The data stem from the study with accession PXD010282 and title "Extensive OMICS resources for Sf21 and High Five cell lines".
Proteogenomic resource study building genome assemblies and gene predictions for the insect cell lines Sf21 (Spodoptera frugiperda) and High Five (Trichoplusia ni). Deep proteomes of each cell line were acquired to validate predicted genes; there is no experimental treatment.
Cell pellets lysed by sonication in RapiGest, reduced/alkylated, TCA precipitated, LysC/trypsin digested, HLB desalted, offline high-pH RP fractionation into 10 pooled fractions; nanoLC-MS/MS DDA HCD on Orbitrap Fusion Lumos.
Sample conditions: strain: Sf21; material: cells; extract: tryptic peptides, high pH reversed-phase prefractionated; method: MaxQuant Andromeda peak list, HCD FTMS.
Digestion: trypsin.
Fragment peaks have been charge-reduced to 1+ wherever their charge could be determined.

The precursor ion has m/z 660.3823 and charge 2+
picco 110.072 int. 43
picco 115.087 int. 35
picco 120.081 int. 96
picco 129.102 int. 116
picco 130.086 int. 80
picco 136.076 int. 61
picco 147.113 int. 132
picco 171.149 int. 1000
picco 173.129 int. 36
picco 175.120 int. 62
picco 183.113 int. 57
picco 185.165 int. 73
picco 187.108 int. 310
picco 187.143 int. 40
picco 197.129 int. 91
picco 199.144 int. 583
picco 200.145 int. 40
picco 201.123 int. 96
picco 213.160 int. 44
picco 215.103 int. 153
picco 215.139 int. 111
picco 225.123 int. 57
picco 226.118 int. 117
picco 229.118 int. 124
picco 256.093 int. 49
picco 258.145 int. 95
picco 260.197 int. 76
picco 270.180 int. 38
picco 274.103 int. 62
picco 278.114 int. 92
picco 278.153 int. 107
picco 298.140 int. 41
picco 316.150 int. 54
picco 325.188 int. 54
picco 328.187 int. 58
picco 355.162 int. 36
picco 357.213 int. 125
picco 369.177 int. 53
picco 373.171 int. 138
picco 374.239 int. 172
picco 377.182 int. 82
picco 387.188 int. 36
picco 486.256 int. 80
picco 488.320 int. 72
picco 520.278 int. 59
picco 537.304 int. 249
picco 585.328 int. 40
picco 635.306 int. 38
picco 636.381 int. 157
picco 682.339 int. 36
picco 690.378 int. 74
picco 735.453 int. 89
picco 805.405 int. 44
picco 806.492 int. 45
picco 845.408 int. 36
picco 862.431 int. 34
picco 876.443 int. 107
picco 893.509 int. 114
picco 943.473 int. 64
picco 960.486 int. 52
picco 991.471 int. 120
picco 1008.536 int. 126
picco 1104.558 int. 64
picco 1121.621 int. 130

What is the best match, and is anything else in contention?
1. VVLDSAVVYNLK - near certain

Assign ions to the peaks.
147.113 y(1)+, 260.197 y(2)+, 374.239 y(3)+, 537.304 y(4)+, 893.509 y(8)+, 1008.536 y(9)+, 1121.621 y(10)+, 199.144 b(2)+, 585.328 b(6)+, 129.102 y(1)-H2O+, 130.086 y(1)-NH3+, 357.213 y(3)-NH3+, 520.278 y(4)-NH3+, 171.149 a(2)+, 185.165 internal VL-CO, 201.123 internal LD-CO, 213.160 internal VL, 229.118 internal LD, 256.093 internal DSA-H2O, 258.145 internal SAV, 270.180 internal AVV, 274.103 internal DSA, 278.114 internal YN, 298.140 internal LDS-H2O, 316.150 internal LDS, 328.187 internal VLD, 373.171 internal DSAV, 377.182 internal VYN, 387.188 internal LDSA, 136.076 immonium Y

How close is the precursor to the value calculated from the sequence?
Taking 660.3821 as the calculated m/z, the error equals +0.3 ppm.

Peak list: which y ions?
y1, y2, y3, y4, y8, y9 and y10.

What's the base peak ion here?
m/z 171.149 is assigned as a(2)+, that is, the first 2 residues (VV), charge 1+, minus CO.